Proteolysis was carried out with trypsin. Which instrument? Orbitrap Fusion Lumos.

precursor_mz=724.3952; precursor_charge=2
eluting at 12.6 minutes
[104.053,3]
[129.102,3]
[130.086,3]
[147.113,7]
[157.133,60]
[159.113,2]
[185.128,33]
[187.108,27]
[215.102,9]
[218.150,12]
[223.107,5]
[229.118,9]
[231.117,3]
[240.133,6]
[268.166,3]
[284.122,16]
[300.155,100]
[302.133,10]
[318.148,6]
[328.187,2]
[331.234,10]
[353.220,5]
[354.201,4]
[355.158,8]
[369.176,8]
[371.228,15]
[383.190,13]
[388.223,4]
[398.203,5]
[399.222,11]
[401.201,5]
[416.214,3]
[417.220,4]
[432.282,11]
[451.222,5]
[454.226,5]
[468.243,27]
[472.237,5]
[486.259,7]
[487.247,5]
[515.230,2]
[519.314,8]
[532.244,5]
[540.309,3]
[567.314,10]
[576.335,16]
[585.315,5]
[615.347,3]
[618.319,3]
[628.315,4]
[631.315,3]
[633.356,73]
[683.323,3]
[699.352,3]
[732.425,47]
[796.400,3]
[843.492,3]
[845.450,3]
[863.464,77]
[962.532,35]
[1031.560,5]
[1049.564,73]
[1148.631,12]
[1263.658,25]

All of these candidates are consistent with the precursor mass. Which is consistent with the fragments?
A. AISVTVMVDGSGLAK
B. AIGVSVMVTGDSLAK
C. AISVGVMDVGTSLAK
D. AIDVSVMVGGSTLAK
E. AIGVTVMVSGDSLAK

Option D, AIDVSVMVGGSTLAK.

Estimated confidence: high, 99%
Assignments:
- 147.113: y1 +K
- 218.150: y2 +A
- 331.234: y3 +L
- 432.282: y4 +T
- 519.314: y5 +S
- 576.335: y6 +G
- 633.356: y7 +G
- 732.425: y8 +V
- 863.464: y9 +M
- 962.532: y10 +V
- 1049.564: y11 +S
- 1148.631: y12 +V
- 1263.658: y13 +D
- 185.128: b2 +AI
- 300.155: b3 +D
- 399.222: b4 +V
- 486.259: b5 +S
- 129.102: y1-H2O
- 130.086: y1-NH3
- 615.347: y7-H2O
- 845.450: y9-H2O
- 1031.560: y11-H2O
- 468.243: b5-H2O
- 567.314: b6-H2O
- 157.133: a2
- 371.228: a4
- 159.113: internal VS-CO
- 187.108: internal VS
- 215.102: internal DV
- 229.118: internal ID
- 231.117: internal VM
- 284.122: internal DVS-H2O
- 302.133: internal DVS
- 318.148: internal SVM
- 328.187: internal IDV
- 401.201: internal DVSV
- 104.053: imm M